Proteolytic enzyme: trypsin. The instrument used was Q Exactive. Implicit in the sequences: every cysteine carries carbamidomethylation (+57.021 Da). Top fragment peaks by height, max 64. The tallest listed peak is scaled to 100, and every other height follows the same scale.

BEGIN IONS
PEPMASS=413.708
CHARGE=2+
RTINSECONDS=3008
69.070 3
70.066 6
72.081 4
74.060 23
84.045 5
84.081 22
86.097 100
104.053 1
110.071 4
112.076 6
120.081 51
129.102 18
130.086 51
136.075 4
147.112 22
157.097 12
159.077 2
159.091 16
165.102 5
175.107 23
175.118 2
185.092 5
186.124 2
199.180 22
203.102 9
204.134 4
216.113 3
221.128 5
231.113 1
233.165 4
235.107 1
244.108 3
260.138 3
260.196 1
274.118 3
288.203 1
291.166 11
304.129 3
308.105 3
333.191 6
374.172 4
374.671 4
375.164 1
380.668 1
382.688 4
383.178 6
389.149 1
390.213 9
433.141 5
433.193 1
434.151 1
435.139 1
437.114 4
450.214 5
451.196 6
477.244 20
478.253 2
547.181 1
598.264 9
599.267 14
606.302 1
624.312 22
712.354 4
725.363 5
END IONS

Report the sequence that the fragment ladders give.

The precursor has m/z 413.708 and charge 2+, which gives a neutral mass of 825.401 Da.

y-ion series, C-terminus onward, starting at 19.018 (water plus a proton):
y1 147.112: +128.094 = K
y2 333.191: +186.079 = W
y3 390.213: +57.022 = G
y4 477.244: +87.031 = S
y5 624.312: +147.068 = F
y6 725.363: +101.051 = T
From the last y ion up to MH+: 101.05 = T

We match the spectrum to TTFSGWK, calculated mass 825.402 Da.

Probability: 0.99
Peaks accounted for: 74.060 a1, 84.081 imm(K-NH3), 120.081 imm(F), 129.102 y1-H2O, 130.086 y1-NH3, 147.112 y1, 159.091 imm(W), 175.107 a2, 185.092 b2-H2O, 203.102 b2, 216.113 int. GW-CO, 235.107 int. FS, 244.108 int. GW, 333.191 y2, 390.213 y3, 477.244 y4, 606.302 y5-H2O, 624.312 y5, 725.363 y6